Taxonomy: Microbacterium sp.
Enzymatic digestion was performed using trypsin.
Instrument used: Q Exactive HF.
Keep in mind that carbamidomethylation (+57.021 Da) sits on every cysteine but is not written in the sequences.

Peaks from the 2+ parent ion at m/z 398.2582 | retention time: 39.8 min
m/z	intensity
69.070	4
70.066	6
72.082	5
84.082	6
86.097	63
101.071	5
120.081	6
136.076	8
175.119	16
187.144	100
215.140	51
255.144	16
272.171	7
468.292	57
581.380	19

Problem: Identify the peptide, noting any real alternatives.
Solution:
* TILPVPR 99%

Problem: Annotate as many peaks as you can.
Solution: Imm-P (70.066), Imm-V (72.082), Imm-L/I (86.097), y1+ (175.119), a2+ (187.144), b2+ (215.140), y2-NH3+ (255.144), y2+ (272.171), y4+ (468.292), y5+ (581.380)

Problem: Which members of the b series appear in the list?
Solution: b2.

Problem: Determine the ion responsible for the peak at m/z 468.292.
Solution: Ion: y4+. m/z: 468.292. Corresponds to the last 4 residues (PVPR), charge 1+.

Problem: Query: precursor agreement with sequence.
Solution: Theory gives m/z 398.2580; the error is then +0.5 ppm.